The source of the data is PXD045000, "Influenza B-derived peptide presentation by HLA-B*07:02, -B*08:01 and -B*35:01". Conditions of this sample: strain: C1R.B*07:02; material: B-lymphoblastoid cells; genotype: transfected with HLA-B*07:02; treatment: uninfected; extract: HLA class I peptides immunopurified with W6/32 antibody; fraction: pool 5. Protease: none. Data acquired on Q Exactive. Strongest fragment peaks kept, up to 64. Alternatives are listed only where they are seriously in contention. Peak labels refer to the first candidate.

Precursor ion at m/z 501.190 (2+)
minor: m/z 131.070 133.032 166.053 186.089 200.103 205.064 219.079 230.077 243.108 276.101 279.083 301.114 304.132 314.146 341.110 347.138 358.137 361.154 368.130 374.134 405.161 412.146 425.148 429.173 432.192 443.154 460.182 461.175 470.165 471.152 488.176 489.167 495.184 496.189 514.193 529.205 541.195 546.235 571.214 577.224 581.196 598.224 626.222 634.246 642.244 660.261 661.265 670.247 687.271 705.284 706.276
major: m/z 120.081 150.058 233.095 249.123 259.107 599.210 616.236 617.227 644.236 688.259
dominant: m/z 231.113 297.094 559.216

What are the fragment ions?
{"imm F": 120.081, "y1": 150.058, "int NA": 186.089, "int AGA": 200.103, "int AM(+15.99)": 219.079, "int DN": 230.077, "y2-CH4SO": 233.095, "int NAG": 243.108, "a2": 249.123, "b2-H2O": 259.107, "int GAM(+15.99)": 276.101, "y2-H2O": 279.083, "y2": 297.094, "int DNA": 301.114, "y3-CH4SO": 304.132, "int NAGA": 314.146, "int AGAM(+15.99)": 347.138, "int DNAG": 358.137, "y4-CH4SO": 361.154, "y3": 368.130, "b3-H2O": 374.134, "y4": 425.148, "y5-CH4SO": 432.192, "b4-H2O": 488.176, "y5": 496.189, "y6-CH4SO": 546.235, "b5-H2O": 559.216, "b5": 577.224, "b6-H2O": 616.236, "b6": 634.246, "b7-H2O": 687.271, "b7-NH3": 688.259, "b7": 705.284}

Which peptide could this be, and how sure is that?
  EFDNAGAM(+15.99)M (prob. 0.85)
  EFDNAGAMM(+15.99) (prob. 0.15)
Positional isomers that this scan does not fully resolve.

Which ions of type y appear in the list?
y1, y2, y3, y4 and y5.

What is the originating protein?
Serine/threonine-protein phosphatase PP1-alpha catalytic subunit (PPP1CA, P62136), residues 275 to 283; it is shared, with other genes numbering 1.

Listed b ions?
b5, b6 and b7.